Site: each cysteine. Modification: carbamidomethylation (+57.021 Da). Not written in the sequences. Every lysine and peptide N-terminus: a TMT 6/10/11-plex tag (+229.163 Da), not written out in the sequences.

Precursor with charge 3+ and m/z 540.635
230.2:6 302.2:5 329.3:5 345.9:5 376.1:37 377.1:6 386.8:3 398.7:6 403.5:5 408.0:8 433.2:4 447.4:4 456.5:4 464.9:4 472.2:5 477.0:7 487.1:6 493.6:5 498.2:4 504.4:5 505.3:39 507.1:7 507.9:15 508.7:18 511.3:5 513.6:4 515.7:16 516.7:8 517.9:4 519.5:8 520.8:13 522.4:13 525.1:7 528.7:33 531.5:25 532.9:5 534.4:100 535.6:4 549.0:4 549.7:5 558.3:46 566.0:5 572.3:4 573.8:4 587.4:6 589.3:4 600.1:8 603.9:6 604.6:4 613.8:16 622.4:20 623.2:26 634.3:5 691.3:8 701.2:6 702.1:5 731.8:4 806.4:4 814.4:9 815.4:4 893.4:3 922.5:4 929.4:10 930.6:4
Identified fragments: 376.1 y1, 505.3 y2, 634.3 y3, 691.3 y4, 806.4 y5, 472.2 b2, 701.2 b5, 814.4 b6, 929.4 b7, 558.3 b9^2+, 622.4 y10-H2O^2+, 613.8 b10-H2O^2+, 534.4 precursor-H2O^3+, 377.1 y1 M+1, 815.4 b6 M+1, 930.6 b7 M+1
Peptide call: ELAGTLDGEEK
Assignment confidence: 0.99
Modifications: only the fixed ones; Elemental formula: C64[13C]8H120N14[15N]2O25; Theoretical neutral mass: 1618.8820 Da; Share of listed intensity explained: 47%; Backbone bonds with an ion: 7 of 10; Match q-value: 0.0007; Protein match: Pre-B-cell leukemia transcription factor-interacting protein 1 (Pbxip1, Q3TVI8); Position in protein: 51-61; Protein's organism: Mus musculus

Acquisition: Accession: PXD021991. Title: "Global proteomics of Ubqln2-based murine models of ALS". The study's record names Homo sapiens and Mus musculus. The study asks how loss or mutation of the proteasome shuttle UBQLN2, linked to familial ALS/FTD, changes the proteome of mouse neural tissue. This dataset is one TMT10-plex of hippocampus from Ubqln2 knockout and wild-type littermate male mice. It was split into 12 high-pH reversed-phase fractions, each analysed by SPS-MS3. Sample conditions: material: hippocampus; tmt channels: Ubqln2 knockout and wild type littermates mixed; method: TMT10-plex SPS-MS3, Orbitrap Fusion; fraction: 8. Peptides were generated by digestion with trypsin. MS2 fragmentation method: CID. Low-resolution MS/MS; allow 0.5 m/z on fragment masses.